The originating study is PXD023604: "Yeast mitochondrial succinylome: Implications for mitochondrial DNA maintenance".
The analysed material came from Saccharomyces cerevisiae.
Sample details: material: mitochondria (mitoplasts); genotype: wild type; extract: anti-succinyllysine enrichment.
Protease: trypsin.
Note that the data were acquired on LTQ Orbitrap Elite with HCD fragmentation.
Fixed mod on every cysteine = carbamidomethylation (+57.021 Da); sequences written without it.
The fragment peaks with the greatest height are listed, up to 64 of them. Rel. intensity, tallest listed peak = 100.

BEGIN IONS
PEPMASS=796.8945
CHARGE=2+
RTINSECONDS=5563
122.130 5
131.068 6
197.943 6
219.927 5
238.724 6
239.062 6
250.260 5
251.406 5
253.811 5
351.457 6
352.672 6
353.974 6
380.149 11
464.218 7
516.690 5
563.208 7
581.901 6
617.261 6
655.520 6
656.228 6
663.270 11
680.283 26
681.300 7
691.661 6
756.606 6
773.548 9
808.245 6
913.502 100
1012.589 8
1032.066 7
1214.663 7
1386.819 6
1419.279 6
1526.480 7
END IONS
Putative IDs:
#1 SEYSNVPVNDIK[Succinyl]K (prob. 0.35)
#2 anything else (prob. 0.65)
Neutral mass: 1591.774 Da
Annotated peaks: 380.149 is b3, 563.208 is b5-18, 663.270 is b6-17, 680.283 is b6, 913.502 is y7